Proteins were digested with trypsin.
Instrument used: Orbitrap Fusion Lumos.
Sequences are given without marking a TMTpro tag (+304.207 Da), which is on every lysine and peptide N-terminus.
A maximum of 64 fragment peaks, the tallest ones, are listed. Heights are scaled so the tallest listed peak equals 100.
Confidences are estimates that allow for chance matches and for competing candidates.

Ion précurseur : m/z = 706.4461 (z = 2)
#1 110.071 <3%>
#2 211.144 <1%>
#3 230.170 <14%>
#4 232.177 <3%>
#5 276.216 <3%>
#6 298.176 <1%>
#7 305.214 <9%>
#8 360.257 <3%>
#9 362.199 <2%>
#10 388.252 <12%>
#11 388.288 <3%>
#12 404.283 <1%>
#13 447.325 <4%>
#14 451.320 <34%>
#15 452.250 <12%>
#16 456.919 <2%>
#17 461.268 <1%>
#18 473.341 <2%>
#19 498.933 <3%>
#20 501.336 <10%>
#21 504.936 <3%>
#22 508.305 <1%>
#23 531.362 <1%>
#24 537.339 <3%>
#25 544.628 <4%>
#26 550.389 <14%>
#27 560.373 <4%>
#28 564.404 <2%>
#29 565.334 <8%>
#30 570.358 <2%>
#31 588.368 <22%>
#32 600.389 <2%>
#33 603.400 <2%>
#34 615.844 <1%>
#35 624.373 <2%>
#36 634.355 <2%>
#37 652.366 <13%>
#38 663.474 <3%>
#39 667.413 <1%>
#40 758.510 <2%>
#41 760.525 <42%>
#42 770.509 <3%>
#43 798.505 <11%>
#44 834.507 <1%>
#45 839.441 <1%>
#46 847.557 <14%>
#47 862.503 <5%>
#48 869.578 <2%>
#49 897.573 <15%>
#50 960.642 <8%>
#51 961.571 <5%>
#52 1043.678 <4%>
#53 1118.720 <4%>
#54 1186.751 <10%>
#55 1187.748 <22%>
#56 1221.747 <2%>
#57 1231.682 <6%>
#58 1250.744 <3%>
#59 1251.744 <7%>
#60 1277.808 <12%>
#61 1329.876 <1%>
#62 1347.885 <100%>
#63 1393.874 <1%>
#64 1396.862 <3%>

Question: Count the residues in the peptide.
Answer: Residues: 7.

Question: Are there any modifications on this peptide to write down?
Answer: Yes. Modification list: oxidation on M1.

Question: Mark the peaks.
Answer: 298.18 is internal-LSP; 305.21 is tag ion; 451.32 is y1; 452.25 is b1; 501.34 is b2-CH4SO; 537.34 is a2; 550.39 is y2; 565.33 is b2; 588.37 is b3-CH4SO; 624.37 is a3; 634.36 is b3-H2O; 652.37 is b3; 663.47 is y3; 760.53 is y4; 798.51 is b5-CH4SO; 834.51 is a5; 847.56 is y5; 862.50 is b5; 897.57 is b6-CH4SO; 960.64 is y6; 961.57 is b6

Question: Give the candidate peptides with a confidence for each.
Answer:
1. M[Oxidation]LSPLVK: high

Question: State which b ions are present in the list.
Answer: b1, b2, b3, b5 and b6.

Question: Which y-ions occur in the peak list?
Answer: y1, y2, y3, y4, y5 and y6.

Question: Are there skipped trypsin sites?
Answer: No missed cleavages.